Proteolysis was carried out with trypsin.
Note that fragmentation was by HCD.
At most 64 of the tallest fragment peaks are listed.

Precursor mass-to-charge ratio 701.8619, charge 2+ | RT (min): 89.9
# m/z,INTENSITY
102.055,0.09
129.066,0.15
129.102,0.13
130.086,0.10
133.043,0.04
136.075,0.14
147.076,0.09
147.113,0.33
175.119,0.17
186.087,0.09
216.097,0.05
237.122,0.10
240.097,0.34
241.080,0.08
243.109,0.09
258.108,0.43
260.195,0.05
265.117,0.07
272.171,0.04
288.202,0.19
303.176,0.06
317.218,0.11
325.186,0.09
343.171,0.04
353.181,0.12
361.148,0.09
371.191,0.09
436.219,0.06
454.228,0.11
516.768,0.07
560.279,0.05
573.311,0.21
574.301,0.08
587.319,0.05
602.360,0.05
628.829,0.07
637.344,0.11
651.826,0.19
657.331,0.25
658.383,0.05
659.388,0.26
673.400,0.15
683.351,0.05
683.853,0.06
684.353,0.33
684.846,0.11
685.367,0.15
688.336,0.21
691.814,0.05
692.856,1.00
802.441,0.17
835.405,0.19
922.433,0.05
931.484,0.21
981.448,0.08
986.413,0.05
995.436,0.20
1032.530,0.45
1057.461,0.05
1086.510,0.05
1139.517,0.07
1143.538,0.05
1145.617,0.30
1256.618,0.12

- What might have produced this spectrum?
  EQLTEEAREGIK - high, 99%

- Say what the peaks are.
  a1 102.055, y1-H2O 129.102, y1-NH3 130.086, y1 147.113, b2-H2O 240.097, b2-NH3 241.080, b2 258.108, y2 260.195, y3 317.218, REG internal 343.171, b3-H2O 353.181, b3 371.191, b4-H2O 454.228, y9++ 516.768, y10++ 573.311, y5 602.360, y11-NH3++ 628.829, y11++ 637.344, y6 673.400, precursor-H2O++ 692.856, y7 802.441, y8 931.484, y9 1032.530, b9 1086.510, b10 1143.538, y10 1145.617, b11 1256.618

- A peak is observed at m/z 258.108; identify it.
  Peak m/z 258.108 -> b2: the first 2 residues (EQ), charge 1+.